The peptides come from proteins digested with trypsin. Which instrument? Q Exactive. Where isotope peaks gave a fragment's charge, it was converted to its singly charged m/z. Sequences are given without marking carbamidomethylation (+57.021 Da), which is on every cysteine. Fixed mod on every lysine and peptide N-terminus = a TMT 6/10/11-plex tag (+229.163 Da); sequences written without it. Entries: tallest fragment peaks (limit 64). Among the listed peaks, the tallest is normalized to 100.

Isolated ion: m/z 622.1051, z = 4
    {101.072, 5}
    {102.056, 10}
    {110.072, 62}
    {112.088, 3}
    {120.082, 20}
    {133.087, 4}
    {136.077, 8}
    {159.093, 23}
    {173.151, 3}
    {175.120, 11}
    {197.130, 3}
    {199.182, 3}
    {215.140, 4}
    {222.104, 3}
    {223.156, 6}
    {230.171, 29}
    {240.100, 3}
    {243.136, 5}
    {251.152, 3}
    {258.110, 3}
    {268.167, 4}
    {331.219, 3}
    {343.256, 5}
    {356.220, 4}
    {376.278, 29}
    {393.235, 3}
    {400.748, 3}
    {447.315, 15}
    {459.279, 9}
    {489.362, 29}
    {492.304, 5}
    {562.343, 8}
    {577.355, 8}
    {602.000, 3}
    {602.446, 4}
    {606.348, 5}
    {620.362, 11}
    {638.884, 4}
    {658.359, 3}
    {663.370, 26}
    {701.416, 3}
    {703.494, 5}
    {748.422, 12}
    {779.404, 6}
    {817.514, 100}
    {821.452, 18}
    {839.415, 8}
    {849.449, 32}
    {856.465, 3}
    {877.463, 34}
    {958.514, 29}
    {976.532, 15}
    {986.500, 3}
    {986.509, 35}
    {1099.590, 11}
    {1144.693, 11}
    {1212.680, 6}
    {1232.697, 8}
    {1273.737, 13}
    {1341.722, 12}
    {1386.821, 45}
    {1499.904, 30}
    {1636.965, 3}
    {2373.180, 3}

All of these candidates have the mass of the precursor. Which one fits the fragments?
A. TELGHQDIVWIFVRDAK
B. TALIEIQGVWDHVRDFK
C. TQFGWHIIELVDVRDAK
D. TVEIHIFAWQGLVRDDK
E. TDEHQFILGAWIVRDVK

Answer: C
The matched b and y ions number 5 for A, 2 for B, 18 for C, 2 for D and 4 for E.

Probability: 99%
Marked peaks:
Q immonium 101.07
E immonium 102.06
H immonium 110.07
R-17 immonium 112.09
F immonium 120.08
W immonium 159.09
internal-IE-28 215.14
internal-HI-28 223.16
tag ion 230.17
internal-IE 243.14
internal-HI 251.15
b(1) 331.22
internal-IIE 356.22
y(1) 376.28
y(5)-17^2+ 400.75
y(2) 447.32
b(2) 459.28
y(3) 562.34
b(3) 606.35
b(4) 663.37
y(4)-17 701.42
y(5) 817.51
a(5) 821.45
b(5) 849.45
a(6) 958.51
b(6) 986.51
b(7) 1099.59
y(8) 1144.69
b(8) 1212.68
y(9) 1273.74
b(9) 1341.72
y(10) 1386.82
y(11) 1499.90
y(12) 1636.97